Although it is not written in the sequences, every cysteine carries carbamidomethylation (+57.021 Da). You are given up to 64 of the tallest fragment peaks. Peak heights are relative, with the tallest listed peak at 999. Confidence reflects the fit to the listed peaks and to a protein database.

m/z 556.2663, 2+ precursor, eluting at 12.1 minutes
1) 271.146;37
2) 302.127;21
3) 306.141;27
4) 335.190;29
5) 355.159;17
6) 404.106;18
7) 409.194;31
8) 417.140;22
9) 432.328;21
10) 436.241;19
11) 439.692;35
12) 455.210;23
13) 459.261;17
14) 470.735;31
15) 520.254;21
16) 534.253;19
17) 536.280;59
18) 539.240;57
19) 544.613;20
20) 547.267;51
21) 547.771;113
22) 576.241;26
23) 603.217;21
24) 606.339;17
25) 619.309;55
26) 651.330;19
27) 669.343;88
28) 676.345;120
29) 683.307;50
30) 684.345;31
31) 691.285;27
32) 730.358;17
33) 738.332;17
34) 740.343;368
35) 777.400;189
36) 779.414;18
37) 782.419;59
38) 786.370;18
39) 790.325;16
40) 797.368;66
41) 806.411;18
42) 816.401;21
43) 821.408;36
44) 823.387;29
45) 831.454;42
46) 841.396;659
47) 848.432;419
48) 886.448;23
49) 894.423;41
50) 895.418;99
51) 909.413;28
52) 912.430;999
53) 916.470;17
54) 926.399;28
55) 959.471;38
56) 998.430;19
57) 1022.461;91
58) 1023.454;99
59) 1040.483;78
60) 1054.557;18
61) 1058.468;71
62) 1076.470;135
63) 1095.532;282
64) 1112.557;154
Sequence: AQATGM(ox)DVFR
Confidence: 99%
Close rivals: none in contention
Modifications: oxidation on M6
Mass error: +4.7 ppm
Stretches of unproven order: F9-R10
Peak labels:
- 355.159: b4-NH3
- 536.280: y4
- 547.267: p-H2O 2+
- 576.241: b6
- 676.345: y6-CH4SO
- 683.307: y5
- 691.285: b7
- 740.343: y6
- 790.325: b8
- 823.387: y7-H2O
- 841.396: y7
- 848.432: y8-CH4SO
- 894.423: y8-H2O
- 912.430: y8
- 1022.461: y9-H2O
- 1023.454: y9-NH3
- 1040.483: y9

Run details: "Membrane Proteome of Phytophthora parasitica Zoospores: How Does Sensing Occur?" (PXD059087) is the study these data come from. In terms of species, the sample is from Phytophthora nicotianae. The sample: material: zoospore flagella membrane fraction; time: zoospore stage; medium: V8 liquid medium, then 2% water agar for 7 days, zoospores released in water; extract: membrane-enriched (Mem-PER), SDS-PAGE gel band in-gel tryptic digest. Digested with trypsin. The experiment used timsTOF Pro as its mass spectrometer.